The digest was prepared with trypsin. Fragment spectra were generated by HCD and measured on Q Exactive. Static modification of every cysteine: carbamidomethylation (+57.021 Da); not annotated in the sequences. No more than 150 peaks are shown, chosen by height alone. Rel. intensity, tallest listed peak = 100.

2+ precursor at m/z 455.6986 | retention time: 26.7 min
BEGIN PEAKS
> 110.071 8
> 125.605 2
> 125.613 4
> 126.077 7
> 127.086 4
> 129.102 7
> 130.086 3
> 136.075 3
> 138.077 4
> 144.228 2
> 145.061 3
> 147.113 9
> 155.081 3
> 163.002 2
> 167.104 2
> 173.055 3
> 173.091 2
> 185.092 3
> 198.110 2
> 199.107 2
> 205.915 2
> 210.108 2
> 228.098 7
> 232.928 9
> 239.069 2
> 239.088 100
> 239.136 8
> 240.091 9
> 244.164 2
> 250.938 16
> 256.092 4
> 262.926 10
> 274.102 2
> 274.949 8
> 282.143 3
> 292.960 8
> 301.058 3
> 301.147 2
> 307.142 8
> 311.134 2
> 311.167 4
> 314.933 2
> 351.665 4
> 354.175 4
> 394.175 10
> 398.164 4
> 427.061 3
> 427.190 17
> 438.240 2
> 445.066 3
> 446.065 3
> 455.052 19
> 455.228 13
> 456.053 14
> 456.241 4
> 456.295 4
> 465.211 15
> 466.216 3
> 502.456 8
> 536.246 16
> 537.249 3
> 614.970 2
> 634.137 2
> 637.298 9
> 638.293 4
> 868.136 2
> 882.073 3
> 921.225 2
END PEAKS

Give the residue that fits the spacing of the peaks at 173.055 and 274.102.
Gap of 101.047 observed, consistent with residue mass 101.048 for threonine (T).

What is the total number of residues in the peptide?
Number of residues: 9.

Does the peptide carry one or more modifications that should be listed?
No reportable modification.

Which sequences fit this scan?
DGTTAASCK
Assignment confidence: high, 99%

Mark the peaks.
129.102 y1-H2O, 130.086 y1-NH3, 145.061 a2, 147.113 y1, 173.055 b2, 256.092 b3-H2O, 274.102 b3, 307.142 y2, 394.175 y3, 465.211 y4, 466.216 y4 iso1, 536.246 y5, 537.249 y5 iso1, 637.298 y6

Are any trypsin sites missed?
Zero.

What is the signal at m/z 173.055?
m/z 173.055 is labelled b2, which refers to the first 2 residues (DG), charge 1+.

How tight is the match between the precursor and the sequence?
The deviation from the calculated m/z of 455.7004 is -3.9 ppm.

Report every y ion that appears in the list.
y1, y2, y3, y4, y5 and y6.